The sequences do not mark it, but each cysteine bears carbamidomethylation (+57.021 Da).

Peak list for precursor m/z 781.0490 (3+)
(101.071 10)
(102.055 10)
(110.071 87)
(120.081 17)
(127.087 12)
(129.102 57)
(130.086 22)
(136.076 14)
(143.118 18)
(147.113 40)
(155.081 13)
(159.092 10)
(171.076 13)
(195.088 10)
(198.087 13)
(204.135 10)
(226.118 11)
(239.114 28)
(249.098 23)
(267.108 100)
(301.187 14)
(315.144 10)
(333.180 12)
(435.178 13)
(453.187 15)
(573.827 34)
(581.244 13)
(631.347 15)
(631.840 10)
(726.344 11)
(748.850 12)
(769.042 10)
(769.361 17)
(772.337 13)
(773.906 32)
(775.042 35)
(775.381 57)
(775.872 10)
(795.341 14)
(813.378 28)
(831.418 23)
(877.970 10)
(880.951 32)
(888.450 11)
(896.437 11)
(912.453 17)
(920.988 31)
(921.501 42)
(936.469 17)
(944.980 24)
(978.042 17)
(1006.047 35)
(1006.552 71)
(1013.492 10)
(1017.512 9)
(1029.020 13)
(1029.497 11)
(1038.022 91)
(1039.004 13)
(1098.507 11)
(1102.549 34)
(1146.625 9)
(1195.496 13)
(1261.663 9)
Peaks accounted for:
m/z 147.113: y1
m/z 333.180: y3
m/z 573.827: y10++
m/z 1261.663: y11
m/z 631.347: y11++
m/z 773.906: y14++
m/z 831.418: y15++
m/z 880.951: y16++
m/z 944.980: y17++
m/z 1038.022: y18++
m/z 1102.549: y19++
m/z 267.108: b2
m/z 453.187: b3
m/z 581.244: b4
m/z 795.341: b6
m/z 1195.496: b10
m/z 129.102: y1-H2O
m/z 130.086: y1-NH3
m/z 888.450: y8-NH3
m/z 936.469: y17-NH3++
m/z 1029.020: y18-H2O++
m/z 1029.497: y18-NH3++
m/z 249.098: b2-H2O
m/z 435.178: b3-H2O
m/z 239.114: a2
m/z 775.042: p-H2O+++
m/z 775.381: p-NH3+++
m/z 315.144: WQ internal
m/z 101.071: immonium Q
m/z 102.055: immonium E
m/z 110.071: immonium H
m/z 159.092: immonium W
Call: HEWQVN[Deamidated]GLDDIKDRSTLGEK
ID confidence: 99%
Modifications: deamidation on N6
Chemical formula: C100H157N29O36
Calculated mass: 2340.1346 Da
Precursor error: -4.0 ppm
Share of listed intensity explained: 63%
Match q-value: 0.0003
Protein match: Cofilin-2 (CFL2, Q9Y281)
Position in protein: 133-152
Neutral mass: 2340.125 Da
Order not shown by the fragments: G7-D9, I11-L17, G18-E19

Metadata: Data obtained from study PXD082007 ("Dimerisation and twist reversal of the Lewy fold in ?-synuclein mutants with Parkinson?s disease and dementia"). Source species: Homo sapiens. Conditions of this sample: material: brain; extract: sarkosyl-insoluble fraction; method: label-free LC-MS/MS, Q Exactive Plus. Digestion enzyme: trypsin. The experiment used HCD for fragmentation.